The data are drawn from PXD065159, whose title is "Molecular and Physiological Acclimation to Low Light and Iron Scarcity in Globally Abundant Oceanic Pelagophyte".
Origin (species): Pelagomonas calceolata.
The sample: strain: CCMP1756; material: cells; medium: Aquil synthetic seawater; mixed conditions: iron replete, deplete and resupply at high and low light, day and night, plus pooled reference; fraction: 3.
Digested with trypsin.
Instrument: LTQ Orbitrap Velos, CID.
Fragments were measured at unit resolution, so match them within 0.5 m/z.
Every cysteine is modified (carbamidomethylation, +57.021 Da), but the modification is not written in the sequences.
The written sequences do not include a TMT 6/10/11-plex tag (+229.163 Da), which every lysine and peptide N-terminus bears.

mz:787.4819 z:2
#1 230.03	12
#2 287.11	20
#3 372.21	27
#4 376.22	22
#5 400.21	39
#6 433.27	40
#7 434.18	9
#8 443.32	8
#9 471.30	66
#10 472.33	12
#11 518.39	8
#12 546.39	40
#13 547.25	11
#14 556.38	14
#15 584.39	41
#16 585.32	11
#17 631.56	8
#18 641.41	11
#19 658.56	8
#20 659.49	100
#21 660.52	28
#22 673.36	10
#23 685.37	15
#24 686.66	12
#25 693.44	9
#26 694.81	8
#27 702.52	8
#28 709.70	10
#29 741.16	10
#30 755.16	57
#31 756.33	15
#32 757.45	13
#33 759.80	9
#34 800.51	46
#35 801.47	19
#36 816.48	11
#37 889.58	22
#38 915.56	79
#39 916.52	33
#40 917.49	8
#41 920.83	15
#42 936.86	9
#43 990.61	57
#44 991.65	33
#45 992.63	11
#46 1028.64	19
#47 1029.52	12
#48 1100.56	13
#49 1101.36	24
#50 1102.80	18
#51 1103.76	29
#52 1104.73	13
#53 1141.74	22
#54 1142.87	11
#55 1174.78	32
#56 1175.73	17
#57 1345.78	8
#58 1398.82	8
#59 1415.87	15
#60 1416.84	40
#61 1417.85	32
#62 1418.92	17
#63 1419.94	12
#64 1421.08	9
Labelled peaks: 376.22: y1, 433.27: y2, 546.39: y3, 659.49: y4, 889.58: y6, 990.61: y7, 1103.76: y8, 1174.78: y9, 287.11: b1, 400.21: b2, 471.30: b3, 584.39: b4, 685.37: b5, 800.51: b6, 915.56: b7, 1028.64: b8, 1141.74: b9, 641.41: y4-18, 372.21: a2, 443.32: a3, 556.38: a4, 434.18: y2 isotope, 472.33: b3 isotope, 547.25: y3 isotope, 585.32: b4 isotope, 660.52: y4 isotope, 801.47: b6 isotope, 916.52: b7 isotope, 991.65: y7 isotope, 1029.52: b8 isotope, 1104.73: y8 isotope, 1142.87: b9 isotope, 1175.73: y9 isotope
Best hit: GIAITDDILGK
Conf.: 99%
Mods: only the fixed ones
Monoisotopic mass: 1572.9493 Da
From protein: ATPase F1/V1/A1 complex alpha/beta subunit nucleotide-binding domain-containing protein (PECAL_1P30970, A0A8J2WYC1)
Location: 398-408
Organism: Pelagomonas calceolata
Precursor neutral mass: 1572.949 Da
Residues the ladder does not order: none